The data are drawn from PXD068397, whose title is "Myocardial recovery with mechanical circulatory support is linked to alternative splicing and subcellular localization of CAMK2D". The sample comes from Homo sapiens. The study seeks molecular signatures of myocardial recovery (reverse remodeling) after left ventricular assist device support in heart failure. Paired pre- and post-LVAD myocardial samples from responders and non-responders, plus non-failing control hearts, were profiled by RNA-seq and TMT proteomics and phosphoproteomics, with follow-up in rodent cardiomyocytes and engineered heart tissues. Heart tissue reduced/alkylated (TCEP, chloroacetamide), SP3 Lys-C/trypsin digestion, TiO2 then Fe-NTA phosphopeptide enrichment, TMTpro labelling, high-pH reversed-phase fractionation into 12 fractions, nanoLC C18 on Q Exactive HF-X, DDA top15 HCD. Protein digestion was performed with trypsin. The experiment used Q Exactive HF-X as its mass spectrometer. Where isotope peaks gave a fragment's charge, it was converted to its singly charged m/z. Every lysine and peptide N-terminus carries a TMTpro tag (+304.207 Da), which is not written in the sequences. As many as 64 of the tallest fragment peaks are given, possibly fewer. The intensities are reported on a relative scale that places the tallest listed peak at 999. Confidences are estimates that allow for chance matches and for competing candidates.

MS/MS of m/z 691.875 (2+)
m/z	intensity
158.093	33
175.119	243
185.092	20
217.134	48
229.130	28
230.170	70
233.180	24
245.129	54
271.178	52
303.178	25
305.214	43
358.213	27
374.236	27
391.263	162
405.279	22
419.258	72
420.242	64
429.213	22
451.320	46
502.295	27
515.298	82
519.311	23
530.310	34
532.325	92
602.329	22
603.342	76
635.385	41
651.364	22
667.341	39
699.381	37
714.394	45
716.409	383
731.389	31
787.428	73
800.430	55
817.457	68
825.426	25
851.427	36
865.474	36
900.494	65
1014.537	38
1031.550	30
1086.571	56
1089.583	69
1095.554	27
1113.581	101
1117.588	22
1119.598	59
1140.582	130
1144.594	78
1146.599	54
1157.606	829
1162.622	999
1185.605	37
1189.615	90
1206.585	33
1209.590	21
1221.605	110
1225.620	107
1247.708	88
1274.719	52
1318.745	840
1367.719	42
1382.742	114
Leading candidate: NM(+15.99)TPSPFLR, near certain, 99%
Molecular formula: C55[13C]7H100N14[15N]2O17S
Bonds covered: 6 of 8
Neutral mass: 1381.735 Da
Order taken from the database: P4-S5, P6-F7
Matched peaks:
y6+	716.409
y1+	175.119
a1+	391.263
precursor+	1382.742
y4+	532.325
y4-NH3+	515.298
b3-CH4SO+	603.342
b5-CH4SO+	787.428
b1+	419.258
y7+	817.457
y8-CH4SO+	900.494
y7-NH3+	800.430
y2-NH3+	271.178
whole tag	305.214
b3+	667.341
y6-NH3+	699.381
b5+	851.427
y1-NH3+	158.093
b7-CH4SO+	1031.550
b2-CH4SO+	502.295
internal PFL	358.213
b7+	1095.554
y5-NH3+	602.329
internal PSPF	429.213